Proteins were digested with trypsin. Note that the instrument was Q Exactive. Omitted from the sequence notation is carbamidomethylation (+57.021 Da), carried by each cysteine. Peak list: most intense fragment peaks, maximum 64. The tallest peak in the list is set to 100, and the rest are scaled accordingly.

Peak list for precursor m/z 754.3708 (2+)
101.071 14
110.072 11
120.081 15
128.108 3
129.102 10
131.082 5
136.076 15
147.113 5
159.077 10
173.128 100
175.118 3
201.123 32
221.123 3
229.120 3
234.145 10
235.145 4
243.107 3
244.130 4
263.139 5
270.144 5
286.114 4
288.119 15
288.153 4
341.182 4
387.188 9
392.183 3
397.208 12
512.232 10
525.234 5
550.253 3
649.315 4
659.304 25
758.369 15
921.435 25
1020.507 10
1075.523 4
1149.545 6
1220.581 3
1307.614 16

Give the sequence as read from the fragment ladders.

Charge 2+ and m/z 754.3708 put the neutral mass of the precursor at 1506.727 Da.

Here is the y series, read from the C-terminus and starting from water plus a proton (19.018):
y1 147.113: +128.095 = K
y2 234.145: +87.032 = S
y3 397.208: +163.063 = Y
y4 512.232: +115.024 = D
y5 659.304: +147.072 = F
y6 758.369: +99.065 = V
y7 921.435: +163.066 = Y
y8 1020.507: +99.072 = V
y9 1149.545: +129.038 = E
y10 1220.581: +71.036 = A
y11 1307.614: +87.033 = S
MH+ exceeds the last y ion by 200.12, corresponding to maybe L/I + S, or T + V; order not shown

Stepping through the b ions from the N-terminus, beginning from a proton (1.007):
b2 201.123: +200.116 = maybe L/I + S, or T + V; order not shown
b3 288.153: +87.030 = S

The steps fix [gap 200.116]SAEVYVFDYSK, where a mass stands for residues that they leave open.

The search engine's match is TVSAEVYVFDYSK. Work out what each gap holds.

- TV: calculated 200.116, observed 200.116
Its calculated mass is 1506.724 Da, and the precursor gives 1506.727.

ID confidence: 99%
Assignments: [(173.128, "a2"), (201.123, "b2"), (921.435, "y7"), (659.304, "y5"), (1307.614, "y11"), (136.076, "imm Y"), (120.081, "imm F"), (758.369, "y6"), (288.119, "internal SAE"), (397.208, "y3"), (234.145, "y2"), (159.077, "internal SA"), (1020.507, "y8"), (129.102, "y1-H2O"), (512.232, "y4"), (387.188, "internal VSAE"), (1149.545, "y9"), (263.139, "internal VY"), (147.113, "y1"), (131.082, "internal SA-CO"), (270.144, "b3-H2O"), (525.234, "internal YVFD"), (288.153, "b3"), (341.182, "b4-H2O"), (235.145, "internal VY-CO"), (1220.581, "y10"), (229.120, "internal EV"), (392.183, "internal EVY")]